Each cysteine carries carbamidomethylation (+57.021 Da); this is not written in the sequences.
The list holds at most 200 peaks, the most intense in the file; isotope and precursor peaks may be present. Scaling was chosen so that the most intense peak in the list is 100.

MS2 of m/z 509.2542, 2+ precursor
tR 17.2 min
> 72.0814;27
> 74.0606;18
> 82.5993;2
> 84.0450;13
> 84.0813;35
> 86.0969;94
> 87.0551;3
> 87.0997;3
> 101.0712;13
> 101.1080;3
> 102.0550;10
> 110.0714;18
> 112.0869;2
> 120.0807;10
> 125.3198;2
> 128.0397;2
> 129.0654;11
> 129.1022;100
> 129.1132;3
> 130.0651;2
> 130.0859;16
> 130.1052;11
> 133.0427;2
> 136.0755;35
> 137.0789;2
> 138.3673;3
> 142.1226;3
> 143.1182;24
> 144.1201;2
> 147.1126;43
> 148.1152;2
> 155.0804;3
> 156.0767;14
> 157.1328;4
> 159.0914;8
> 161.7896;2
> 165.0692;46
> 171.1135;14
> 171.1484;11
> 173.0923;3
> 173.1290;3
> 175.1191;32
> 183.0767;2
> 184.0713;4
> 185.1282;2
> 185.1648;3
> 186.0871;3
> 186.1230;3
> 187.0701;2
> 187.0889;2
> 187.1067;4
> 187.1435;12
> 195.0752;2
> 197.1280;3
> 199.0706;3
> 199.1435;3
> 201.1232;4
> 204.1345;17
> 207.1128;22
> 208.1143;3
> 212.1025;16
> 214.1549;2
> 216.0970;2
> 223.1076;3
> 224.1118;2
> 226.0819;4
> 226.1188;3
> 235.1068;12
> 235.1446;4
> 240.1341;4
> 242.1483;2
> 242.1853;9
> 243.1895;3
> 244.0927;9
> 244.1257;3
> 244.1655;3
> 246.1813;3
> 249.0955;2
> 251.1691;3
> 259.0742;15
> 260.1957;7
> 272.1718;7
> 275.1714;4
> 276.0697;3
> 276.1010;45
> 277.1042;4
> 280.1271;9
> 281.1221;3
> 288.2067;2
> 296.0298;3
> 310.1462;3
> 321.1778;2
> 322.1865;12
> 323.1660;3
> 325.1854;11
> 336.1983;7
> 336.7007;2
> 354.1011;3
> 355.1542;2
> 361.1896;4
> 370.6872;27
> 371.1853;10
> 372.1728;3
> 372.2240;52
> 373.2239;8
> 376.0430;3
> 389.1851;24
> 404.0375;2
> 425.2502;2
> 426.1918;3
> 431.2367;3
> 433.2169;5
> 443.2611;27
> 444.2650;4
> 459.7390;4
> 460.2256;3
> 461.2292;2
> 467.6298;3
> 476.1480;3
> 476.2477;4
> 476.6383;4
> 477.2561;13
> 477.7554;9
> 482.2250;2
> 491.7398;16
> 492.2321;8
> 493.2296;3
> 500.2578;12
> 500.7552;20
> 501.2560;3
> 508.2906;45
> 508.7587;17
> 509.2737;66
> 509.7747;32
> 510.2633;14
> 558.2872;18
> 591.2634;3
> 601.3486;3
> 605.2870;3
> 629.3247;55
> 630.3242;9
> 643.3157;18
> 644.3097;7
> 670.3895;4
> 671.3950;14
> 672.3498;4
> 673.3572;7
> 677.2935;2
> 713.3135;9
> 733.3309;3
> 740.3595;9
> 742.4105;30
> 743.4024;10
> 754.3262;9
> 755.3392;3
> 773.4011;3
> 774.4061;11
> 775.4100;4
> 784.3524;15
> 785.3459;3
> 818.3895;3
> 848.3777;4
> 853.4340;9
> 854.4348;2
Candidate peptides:
1. M(ox)QIADAPAGK | very strong
Modifications: oxidation on M1
Elemental formula: C42H72N12O15S
Cleavages seen: 8 of 9
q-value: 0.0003
Observed mass: 1016.494 Da
Matched peaks: 84.05 [imm(Q-NH3)], 84.08 [imm(K-NH3)], 86.10 [imm(L/I)], 87.10 [imm(L/I) isotope], 101.07 [imm(Q)], 101.11 [imm(K)], 129.10 [y1-H2O], 130.09 [y1-NH3], 147.11 [y1], 148.12 [y1 isotope], 186.12 [y2-H2O], 187.11 [y2-NH3], 204.13 [y2], 212.10 [b2-CH4SO], 226.12 [PAG internal], 240.13 [APA internal], 259.07 [b2-NH3], 275.17 [y3], 276.10 [b2], 277.10 [b2 isotope], 325.19 [b3-CH4SO], 361.19 [a3], 372.22 [y4], 373.22 [y4 isotope], 389.19 [b3], 443.26 [y5], 444.27 [y5 isotope], 460.23 [b4], 477.26 [precursor-CH4SO++], 477.76 [precursor-CH4SO++ isotope], 558.29 [y6], 629.32 [y7], 630.32 [y7 isotope], 742.41 [y8], 853.43 [y9-NH3], 854.43 [y9-NH3 isotope]

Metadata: Proteins were subjected to digestion with trypsin.